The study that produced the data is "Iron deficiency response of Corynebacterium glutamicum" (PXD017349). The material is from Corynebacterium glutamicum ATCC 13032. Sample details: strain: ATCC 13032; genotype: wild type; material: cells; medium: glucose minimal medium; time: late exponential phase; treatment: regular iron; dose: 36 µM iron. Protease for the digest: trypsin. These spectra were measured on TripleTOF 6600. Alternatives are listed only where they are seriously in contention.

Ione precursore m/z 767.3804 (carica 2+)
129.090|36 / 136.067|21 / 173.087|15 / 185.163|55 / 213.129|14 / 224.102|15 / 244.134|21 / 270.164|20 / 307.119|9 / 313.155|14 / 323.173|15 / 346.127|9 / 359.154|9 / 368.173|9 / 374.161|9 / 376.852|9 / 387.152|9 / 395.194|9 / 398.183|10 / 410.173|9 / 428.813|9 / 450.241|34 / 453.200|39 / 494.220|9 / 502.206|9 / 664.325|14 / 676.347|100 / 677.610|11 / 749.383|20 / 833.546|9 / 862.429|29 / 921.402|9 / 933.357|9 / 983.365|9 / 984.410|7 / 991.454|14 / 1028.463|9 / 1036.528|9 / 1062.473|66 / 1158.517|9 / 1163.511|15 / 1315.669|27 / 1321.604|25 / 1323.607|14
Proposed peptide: IVGTTAEGEPEFQR (high, 90%)
Monoisotopic mass: 1532.7471 Da
Explained intensity: 39%
Protein: DNA topoisomerase 1 (topA, Q8NTJ8)
Protein's organism: Corynebacterium glutamicum
Measured neutral mass: 1532.746 Da
Order not fixed by the main ion series: I1-V2, G3-T4, E7-E9, P10-E11, F12-R14
Identified fragments: [(185.16, "a2"), (359.15, "internal TAEG"), (387.15, "internal AEGE"), (450.24, "y3"), (676.35, "y5"), (991.45, "y8"), (1062.47, "y9"), (1163.51, "y10"), (1321.60, "y12")]